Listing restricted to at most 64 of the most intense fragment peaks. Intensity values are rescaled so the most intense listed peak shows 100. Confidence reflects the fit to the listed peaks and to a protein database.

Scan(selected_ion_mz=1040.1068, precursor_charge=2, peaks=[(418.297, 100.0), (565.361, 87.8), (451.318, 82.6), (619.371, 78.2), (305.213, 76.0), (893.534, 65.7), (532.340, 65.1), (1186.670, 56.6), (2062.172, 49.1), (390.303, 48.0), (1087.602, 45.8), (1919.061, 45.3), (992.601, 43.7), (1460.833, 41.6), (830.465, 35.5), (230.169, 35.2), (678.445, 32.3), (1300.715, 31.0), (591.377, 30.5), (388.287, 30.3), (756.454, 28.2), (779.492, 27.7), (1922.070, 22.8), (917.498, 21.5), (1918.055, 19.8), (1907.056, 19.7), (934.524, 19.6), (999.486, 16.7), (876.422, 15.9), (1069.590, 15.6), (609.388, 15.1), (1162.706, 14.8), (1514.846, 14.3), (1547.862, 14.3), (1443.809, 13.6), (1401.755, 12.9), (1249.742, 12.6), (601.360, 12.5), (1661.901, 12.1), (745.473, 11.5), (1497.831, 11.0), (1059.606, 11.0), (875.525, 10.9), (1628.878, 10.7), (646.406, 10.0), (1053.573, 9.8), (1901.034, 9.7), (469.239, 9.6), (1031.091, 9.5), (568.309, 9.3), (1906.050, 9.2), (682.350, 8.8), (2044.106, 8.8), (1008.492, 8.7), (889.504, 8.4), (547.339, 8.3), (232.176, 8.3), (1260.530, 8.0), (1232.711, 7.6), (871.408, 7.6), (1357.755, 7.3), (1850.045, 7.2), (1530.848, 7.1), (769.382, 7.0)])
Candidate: (+304.21)-INSPNSK(+42.01)VNTLNK(+304.21)
Chance of being right: 90%
Modified residues: a TMTpro tag on the N-terminus, acetylation on K7 and a TMTpro tag on K13; Theoretical neutral mass: 2078.1981 Da; Mass error: +0.5 ppm; Share of listed intensity explained: 72%; Organism: Mus musculus; Measured neutral mass: 2078.199 Da; Residues whose order the peaks leave open: P4-N5
Peak assignments:
b1: 418.297
y2: 565.361
y1: 451.318
b3: 619.371
cleaved tag: 305.213
y5: 893.534
b2: 532.340
b8: 1186.670
a1: 390.303
b7: 1087.602
y6: 992.601
y10: 1460.833
b5: 830.465
y3: 678.445
b9: 1300.715
a3: 591.377
y4: 779.492
b6: 917.498
b7-H2O: 1069.590
y7: 1162.706
b11: 1514.846
y11: 1547.862
y10-NH3: 1443.809
b10: 1401.755
y8: 1249.742
b3-H2O: 601.360
y12: 1661.901
a7: 1059.606
y5-H2O: 875.525
b12: 1628.878
internal PNSK(+42.01): 469.239
precursor-H2O^2+: 1031.091
internal PNSK(+42.01)V: 568.309
internal PNSK(+42.01)VN: 682.350
a6: 889.504
y8-NH3: 1232.711
y11-NH3: 1530.848

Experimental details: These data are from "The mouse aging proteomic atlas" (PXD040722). This sample is of Mus musculus origin. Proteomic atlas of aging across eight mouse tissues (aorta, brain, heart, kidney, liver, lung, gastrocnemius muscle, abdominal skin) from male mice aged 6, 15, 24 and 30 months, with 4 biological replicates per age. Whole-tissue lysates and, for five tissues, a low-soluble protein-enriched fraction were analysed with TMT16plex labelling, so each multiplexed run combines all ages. Experimental condition: strain: C57BL/6J; genotype: wild type; mixed in run: ages 6, 15, 24 and 30 months. Proteolytic enzyme: trypsin. MS instrument: Orbitrap Fusion Lumos.